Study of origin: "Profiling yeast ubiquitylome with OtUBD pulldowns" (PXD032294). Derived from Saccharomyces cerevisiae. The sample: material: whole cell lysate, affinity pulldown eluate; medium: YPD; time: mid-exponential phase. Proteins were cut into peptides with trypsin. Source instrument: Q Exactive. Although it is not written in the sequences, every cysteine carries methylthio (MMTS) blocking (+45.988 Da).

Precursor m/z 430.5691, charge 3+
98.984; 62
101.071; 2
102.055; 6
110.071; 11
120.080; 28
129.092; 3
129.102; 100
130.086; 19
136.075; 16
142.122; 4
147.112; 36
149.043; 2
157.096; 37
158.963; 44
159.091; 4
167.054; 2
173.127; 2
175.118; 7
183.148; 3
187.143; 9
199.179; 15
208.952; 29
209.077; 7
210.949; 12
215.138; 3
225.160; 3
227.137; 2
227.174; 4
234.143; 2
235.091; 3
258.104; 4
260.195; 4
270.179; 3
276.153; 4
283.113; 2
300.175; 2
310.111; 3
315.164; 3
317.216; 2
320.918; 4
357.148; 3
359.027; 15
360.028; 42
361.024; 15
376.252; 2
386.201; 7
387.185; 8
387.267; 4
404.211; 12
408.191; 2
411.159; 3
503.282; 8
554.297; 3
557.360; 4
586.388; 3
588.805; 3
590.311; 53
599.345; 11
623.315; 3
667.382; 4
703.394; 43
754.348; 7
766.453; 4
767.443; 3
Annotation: y1 = 147.112 | y2 = 260.195 | y4 = 554.297 | y5 = 667.382 | y6 = 766.453 | y10(2+) = 588.805 | b2 = 215.138 | b4 = 387.185 | b6 = 623.315 | y1-18 = 129.102 | y1-17 = 130.086 | a2 = 187.143 | immonium H = 110.071 | immonium Y = 136.075
Possible peptides:
- ITDGHVLMYIK (confident)
Calculated mass: 1288.6849 Da | Intensity explained: 29% | Bond coverage: 8 of 10 | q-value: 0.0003 | Residues whose order the peaks leave open: D3-G4, M8-Y9